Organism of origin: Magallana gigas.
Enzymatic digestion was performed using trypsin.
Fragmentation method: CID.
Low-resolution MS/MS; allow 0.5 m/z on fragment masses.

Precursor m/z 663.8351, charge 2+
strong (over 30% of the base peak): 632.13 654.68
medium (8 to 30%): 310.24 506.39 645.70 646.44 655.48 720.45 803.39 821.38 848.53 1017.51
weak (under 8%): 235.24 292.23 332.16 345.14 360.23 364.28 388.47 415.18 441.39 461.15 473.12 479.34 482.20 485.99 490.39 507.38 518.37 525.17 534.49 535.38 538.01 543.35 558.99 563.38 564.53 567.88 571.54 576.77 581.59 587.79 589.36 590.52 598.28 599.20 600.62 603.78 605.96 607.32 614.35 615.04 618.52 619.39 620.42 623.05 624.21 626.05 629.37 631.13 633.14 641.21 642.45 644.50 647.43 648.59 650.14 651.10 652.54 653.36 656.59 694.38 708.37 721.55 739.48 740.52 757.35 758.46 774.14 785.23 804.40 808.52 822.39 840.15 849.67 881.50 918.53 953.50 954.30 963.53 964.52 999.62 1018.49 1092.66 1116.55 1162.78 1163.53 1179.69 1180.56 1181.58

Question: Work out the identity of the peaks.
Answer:
310.24 y2 +YK
506.39 y4 +PV
619.39 y5 +I
720.45 y6 +T
848.53 y7 +K
963.53 y8 +D
1092.66 y9 +E
364.28 b3 +M(ox)SE
607.32 b5 +DK
708.37 b6 +T
821.38 b7 +I
918.53 b8 +P
1017.51 b9 +V
1180.56 b10 +Y
292.23 y2-H2O
461.15 b4-H2O
803.39 b7-H2O
654.68 prec-H2O^2
507.38 y4 13C
620.42 y5 13C
721.55 y6 13C
822.39 b7 13C
849.67 y7 13C
964.52 y8 13C
1018.49 b9 13C
1181.58 b10 13C

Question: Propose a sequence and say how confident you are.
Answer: {"M(ox)SEDKTIPVYK": "99%"}